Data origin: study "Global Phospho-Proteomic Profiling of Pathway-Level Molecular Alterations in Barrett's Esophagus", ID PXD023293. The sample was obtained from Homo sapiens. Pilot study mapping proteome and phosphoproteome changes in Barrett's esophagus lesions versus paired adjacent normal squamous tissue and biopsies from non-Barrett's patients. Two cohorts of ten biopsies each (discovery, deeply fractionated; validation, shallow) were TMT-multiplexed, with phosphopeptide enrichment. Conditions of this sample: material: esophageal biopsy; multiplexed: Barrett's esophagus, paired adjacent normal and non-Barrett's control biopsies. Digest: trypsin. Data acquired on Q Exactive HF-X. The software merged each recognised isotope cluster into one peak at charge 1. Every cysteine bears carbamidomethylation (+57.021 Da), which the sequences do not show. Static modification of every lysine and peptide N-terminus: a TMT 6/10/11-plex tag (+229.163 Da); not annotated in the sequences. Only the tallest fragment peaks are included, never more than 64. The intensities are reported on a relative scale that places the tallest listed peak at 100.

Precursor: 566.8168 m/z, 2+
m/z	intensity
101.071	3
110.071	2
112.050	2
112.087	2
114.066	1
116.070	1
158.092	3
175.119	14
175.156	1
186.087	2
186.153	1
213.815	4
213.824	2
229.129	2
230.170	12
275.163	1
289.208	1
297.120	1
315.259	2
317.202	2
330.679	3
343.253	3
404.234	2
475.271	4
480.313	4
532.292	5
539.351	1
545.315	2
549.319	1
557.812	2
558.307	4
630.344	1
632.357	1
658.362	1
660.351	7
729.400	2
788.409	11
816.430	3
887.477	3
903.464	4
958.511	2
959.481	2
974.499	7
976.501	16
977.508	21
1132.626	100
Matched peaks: 175.119 (y1+), 658.362 (y6+), 729.400 (y7+), 816.430 (y8+), 317.202 (b1+), 404.234 (b2+), 475.271 (b3+), 532.292 (b4+), 660.351 (b5+), 788.409 (b6+), 887.477 (b7+), 958.511 (b8+), 158.092 (y1-NH3+), 229.129 (y2-NH3+), 289.208 (a1+), 632.357 (a5+), 557.812 (precursor-H2O++), 558.307 (precursor-NH3++), 1132.626 (precursor+), 101.071 (imm Q), 112.087 (imm R-NH3), 230.170 (whole tag)
Peptide call: SSAGQQVAR (near certain, 99%)
Modified residues: only the fixed ones; Chemical formula: C43[13C]4H82N15[15N]O16; Calculated monoisotopic mass: 1131.6199 Da; Error: -0.8 ppm; Matched intensity: 69%; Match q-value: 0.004; From protein: Basement membrane-specific heparan sulfate proteoglycan core protein (HSPG2, P98160); Location: 1937-1945; Protein's organism: Homo sapiens; Neutral mass: 1131.619 Da; Peptide ends: one end was not made by the enzyme